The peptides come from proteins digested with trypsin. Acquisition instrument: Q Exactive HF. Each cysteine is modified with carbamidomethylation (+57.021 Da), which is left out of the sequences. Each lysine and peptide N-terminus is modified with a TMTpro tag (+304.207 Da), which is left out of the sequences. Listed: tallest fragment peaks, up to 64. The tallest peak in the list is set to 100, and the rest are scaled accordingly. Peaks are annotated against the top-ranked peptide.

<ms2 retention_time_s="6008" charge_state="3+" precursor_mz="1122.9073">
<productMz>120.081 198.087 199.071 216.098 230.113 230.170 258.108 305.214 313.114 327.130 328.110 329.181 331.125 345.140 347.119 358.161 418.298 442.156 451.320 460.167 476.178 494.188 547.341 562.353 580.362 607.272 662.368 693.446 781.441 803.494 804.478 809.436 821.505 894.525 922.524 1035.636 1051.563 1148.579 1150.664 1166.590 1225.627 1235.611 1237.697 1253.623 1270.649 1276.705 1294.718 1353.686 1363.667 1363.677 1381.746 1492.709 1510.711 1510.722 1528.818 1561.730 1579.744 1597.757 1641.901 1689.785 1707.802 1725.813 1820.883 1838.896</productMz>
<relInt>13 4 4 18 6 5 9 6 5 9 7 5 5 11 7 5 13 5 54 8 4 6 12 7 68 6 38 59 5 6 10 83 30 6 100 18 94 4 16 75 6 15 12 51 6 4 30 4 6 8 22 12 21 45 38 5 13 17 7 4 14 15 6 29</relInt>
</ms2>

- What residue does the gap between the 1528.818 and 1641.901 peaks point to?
  A gap of 113.083 fits leucine or isoleucine (L/I), residue mass 113.084.

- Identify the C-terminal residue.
  Lysine, written K.

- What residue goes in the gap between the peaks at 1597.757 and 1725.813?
  The two peaks differ by 128.056; this matches glutamine (Q), residue mass 128.059.

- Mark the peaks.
  922.524: b5
1051.563: b6
809.436: b4
1166.590: b7
580.362: y2
693.446: y3
451.320: y1
1253.623: b8
1510.722: b10
1528.818: y11
662.368: b3
1294.718: y9
821.505: y4
1838.896: b13
1381.746: y10
1035.636: y6
216.098: internal SQ
1597.757: b11
1150.664: y7
1725.813: b12
1235.611: b8-18
1707.802: b12-18
1579.744: b11-18
418.298: b1
120.081: immonium F
1237.697: y8
1492.709: b10-18
547.341: b2
345.140: internal SQE
804.478: y4-17
258.108: internal QE
327.130: internal SQE-18
460.167: internal EDSQ
562.353: y2-18
1641.901: y12
347.119: internal SGSD
1225.627: a8
1820.883: b13-18
305.214: tag ion
1363.667: b9-18
803.494: y4-18
1270.649: y20-18(2+)
894.525: a5
230.113: internal TQ
331.125: internal DSQ
313.114: internal DSQ-18
358.161: internal LED
329.181: internal SQI
781.441: a4
1276.705: y9-18
1148.579: b7-18
198.087: internal SQ-18

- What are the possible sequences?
  LEDFLEDSQESQIFSGSDITQLEK
Match probability: 99%

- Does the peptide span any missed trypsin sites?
  None were missed.

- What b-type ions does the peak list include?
  b1, b2, b3, b4, b5, b6, b7, b8, b10, b11, b12 and b13.